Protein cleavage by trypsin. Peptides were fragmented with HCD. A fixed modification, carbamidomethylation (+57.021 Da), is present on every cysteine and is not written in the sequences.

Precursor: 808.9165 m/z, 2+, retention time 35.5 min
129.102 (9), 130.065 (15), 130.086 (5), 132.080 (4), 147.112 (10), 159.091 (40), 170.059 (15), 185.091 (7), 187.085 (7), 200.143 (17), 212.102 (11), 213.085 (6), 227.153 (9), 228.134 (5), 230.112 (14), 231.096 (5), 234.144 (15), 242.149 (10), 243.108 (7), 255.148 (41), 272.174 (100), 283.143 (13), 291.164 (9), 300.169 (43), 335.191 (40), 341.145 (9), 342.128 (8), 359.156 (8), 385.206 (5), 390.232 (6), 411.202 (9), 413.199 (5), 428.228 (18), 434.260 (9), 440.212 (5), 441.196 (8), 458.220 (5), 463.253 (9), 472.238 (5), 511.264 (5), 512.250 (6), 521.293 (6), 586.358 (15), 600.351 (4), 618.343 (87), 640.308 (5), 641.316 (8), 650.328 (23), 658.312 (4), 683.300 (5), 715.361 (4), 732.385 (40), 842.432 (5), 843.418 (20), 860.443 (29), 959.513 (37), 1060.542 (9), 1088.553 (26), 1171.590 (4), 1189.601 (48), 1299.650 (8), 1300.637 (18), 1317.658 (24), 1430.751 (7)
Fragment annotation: {"147.112": "y1", "234.144": "y2", "335.191": "y3", "434.260": "y4", "521.293": "y5", "618.343": "y6", "732.385": "y7", "860.443": "y8", "959.513": "y9", "1088.553": "y10", "1189.601": "y11", "1317.658": "y12", "1430.751": "y13", "300.169": "b2", "428.228": "b3", "658.312": "b5", "129.102": "y1-H2O", "130.086": "y1-NH3", "715.361": "y7-NH3", "842.432": "y8-H2O", "843.418": "y8-NH3", "1171.590": "y11-H2O", "1299.650": "y12-H2O", "1300.637": "y12-NH3", "650.328": "y12-H2O++", "411.202": "b3-NH3", "511.264": "b4-H2O", "512.250": "b4-NH3", "640.308": "b5-H2O", "272.174": "a2", "185.091": "int. PS", "212.102": "int. NP", "213.085": "int. TE-H2O", "228.134": "int. VQ", "230.112": "int. QT", "231.096": "int. TE", "242.149": "int. LQ", "243.108": "int. QN", "341.145": "int. QTE-H2O", "359.156": "int. QTE", "385.206": "int. PSVT", "458.220": "int. QTEV", "472.238": "int. LQTE", "159.091": "immonium W"}
Candidate sequences:
  WLQTEVQNPSVTSK (0.99)
Mods: none; Bond coverage: 13 of 13; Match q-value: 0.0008